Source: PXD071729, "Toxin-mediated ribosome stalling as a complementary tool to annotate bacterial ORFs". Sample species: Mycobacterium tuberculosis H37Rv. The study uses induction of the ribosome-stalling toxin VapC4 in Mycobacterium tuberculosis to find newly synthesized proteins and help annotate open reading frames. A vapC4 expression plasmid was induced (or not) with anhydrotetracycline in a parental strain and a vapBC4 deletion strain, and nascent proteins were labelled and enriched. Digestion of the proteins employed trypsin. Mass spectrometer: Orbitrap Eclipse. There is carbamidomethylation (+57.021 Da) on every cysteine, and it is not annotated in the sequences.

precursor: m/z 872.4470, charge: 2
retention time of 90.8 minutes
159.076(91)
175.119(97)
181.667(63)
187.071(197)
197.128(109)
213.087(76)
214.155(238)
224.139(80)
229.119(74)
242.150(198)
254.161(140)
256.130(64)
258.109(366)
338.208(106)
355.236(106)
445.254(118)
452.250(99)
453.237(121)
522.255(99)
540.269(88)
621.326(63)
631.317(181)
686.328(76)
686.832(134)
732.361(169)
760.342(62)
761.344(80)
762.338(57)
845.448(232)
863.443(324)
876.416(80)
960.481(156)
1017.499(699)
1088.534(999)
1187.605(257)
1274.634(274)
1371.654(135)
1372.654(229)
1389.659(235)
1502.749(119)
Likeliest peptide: QLLDSVAGDLTGEAAQR
ID confidence: 99%
Modifications: none
Molecular formula: C72H122N22O28
Calculated monoisotopic mass: 1742.8799 Da
Bonds covered: 12 of 16
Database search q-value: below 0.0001
Protein's organism: Mycobacterium tuberculosis
Measured neutral mass: 1742.879 Da
Residues the ladder does not order: Q1-L2, G12-E13, A14-Q16
Labelled peaks:
175.119	y1 +R
445.254	y4 +AAQ
631.317	y6 +GE
732.361	y7 +T
845.448	y8 +L
960.481	y9 +D
1017.499	y10 +G
1088.534	y11 +A
1187.605	y12 +V
1274.634	y13 +S
1389.659	y14 +D
1502.749	y15 +L
242.150	b2 +QL
355.236	b3 +L
1371.654	y14-H2O
686.328	y14-H2O 2+
224.139	b2-H2O
338.208	b3-NH3
452.250	b4-H2O
453.237	b4-NH3
540.269	b5-NH3
214.155	a2
863.443	p-H2O 2+
159.076	int. TG
187.071	int. GE
229.119	int. LD
258.109	int. GEA